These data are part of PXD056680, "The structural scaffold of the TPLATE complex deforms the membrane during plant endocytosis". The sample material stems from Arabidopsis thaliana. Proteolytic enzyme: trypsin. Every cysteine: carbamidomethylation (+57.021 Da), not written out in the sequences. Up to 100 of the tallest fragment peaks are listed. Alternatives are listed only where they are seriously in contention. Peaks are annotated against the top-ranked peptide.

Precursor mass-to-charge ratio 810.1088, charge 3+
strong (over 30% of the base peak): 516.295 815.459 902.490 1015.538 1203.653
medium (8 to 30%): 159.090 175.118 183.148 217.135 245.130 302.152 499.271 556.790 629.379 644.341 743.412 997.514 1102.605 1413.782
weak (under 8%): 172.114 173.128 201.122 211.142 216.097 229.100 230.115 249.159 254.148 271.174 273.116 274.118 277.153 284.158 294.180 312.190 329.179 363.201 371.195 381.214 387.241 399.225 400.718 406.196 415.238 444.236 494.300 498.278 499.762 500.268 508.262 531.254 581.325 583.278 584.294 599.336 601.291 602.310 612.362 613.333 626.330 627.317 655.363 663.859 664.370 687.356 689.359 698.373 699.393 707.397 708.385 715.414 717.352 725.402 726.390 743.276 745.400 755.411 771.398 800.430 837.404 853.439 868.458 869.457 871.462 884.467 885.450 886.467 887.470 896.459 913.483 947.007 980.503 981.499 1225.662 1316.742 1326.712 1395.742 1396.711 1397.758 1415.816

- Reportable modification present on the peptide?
  No reportable modification.

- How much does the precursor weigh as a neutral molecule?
  2427.305 Da. Working: subtract the proton mass 1.00728 from the m/z, then multiply by 3.

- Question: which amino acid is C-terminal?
  Arginine (R)

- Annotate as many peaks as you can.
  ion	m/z
W immonium	159.090
internal SI-CO	173.128
y1	175.118
internal PI-CO	183.148
internal SI	201.122
internal PI	211.142
internal SQ	216.097
a2	217.135
internal PM	229.100
internal TQ	230.115
b2	245.130
y2-NH3	271.174
internal SW	274.118
internal PIT-H2O	294.180
b3	302.152
internal PIT	312.190
internal TQV	329.179
a4	387.241
internal PITS	399.225
b4	415.238
b5-H2O	498.278
y4-NH3	499.271
internal PITSIS	599.336
y5-NH3	612.362
b6-H2O	626.330
b6-NH3	627.317
y5	629.379
b6	644.341
y12(2+)	707.397
a7	715.414
b7-H2O	725.402
b7-NH3	726.390
b7	743.412
b8	800.430
y6	815.459
b9-H2O	869.457
y7-H2O	884.467
y7-NH3	885.450
b9	887.470
y7	902.490
b10-H2O	997.514
y9	1102.605
y10	1203.653
b12	1225.662
y11	1316.742
b13	1326.712
b14-H2O	1395.742
b14-NH3	1396.711
y12	1413.782

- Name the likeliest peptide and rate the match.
  MIGITQVGSQPITSISWLPMLR
Reliability: 99%

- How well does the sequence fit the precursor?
  Calculated m/z: 810.1079; error: +1.1 ppm.

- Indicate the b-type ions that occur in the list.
  b2, b3, b4, b6, b7, b8, b9, b12 and b13.

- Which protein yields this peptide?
  Transducin/WD40 repeat-like superfamily protein (TWD40-1, F4J0P2), residues 238 to 259; it is shared, with other genes numbering 5.

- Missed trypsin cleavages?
  None were missed.